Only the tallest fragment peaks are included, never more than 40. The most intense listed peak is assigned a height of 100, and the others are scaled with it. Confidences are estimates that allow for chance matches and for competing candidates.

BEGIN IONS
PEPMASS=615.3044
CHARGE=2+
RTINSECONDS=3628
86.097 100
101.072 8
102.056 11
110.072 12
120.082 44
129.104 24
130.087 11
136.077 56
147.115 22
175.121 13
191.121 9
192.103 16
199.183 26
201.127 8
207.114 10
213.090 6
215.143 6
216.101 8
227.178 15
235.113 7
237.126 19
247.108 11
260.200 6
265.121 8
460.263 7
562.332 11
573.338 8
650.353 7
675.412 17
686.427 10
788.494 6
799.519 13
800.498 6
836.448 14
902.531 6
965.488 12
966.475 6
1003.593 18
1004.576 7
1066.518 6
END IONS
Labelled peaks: 86.10 imm L/I, 136.08 imm Y, 120.08 imm F, 129.10 y1-18, 147.12 y1, 237.13 a2, 836.45 y6, 965.49 y7, 130.09 y1-17, 247.11 b2-18, 102.06 imm E, 101.07 imm Q, 265.12 b2, 650.35 y5, 1066.52 y8
Peptide call: YTEWDLQFK
Conf.: very high
Modified residues: none; Chemical formula: C59H80N12O17; Calculated mass: 1228.5764 Da; Explained intensity: 58%; Bonds covered: 5 of 8; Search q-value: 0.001; Protein match: Alpha-mannosidase 2 (MAN2A1, Q16706); Peptide ends: one end was not made by the enzyme

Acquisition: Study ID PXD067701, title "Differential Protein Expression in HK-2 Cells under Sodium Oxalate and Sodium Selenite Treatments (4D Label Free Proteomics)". Origin (species): Homo sapiens. Sample details: strain: HK-2; material: cells. The digestion used trypsin. MS2 spectra: HCD, acquired on Q Exactive.